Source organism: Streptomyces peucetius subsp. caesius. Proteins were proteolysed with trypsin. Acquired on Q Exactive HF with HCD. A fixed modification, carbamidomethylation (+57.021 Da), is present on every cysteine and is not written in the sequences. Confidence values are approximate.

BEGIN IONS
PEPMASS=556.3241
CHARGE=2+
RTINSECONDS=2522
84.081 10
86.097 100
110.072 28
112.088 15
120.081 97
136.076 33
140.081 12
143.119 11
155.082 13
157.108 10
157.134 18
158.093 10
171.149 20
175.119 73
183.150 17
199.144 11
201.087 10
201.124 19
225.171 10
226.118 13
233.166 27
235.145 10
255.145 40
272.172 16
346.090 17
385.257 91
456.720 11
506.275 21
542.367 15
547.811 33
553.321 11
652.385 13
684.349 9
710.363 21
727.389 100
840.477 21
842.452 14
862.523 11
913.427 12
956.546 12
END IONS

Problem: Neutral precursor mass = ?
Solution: The value is 1110.634 Da, the product of (m/z − 1.00728) and 2.

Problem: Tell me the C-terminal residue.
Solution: Arginine, written R.

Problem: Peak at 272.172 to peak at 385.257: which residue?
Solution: The residue matching the gap of 113.085 is leucine or isoleucine (L/I), residue mass 113.084.

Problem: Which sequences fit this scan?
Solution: RIVGWDLPR (very high)

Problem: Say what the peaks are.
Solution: 175.119 is y1 | 272.172 is y2 | 385.257 is y3 | 842.452 is y7 | 727.389 is b6 | 840.477 is b7 | 157.108 is y1-H2O | 158.093 is y1-NH3 | 255.145 is y2-NH3 | 710.363 is b6-NH3 | 547.811 is prec-NH3(2+) | 86.097 is imm L/I | 112.088 is imm R-NH3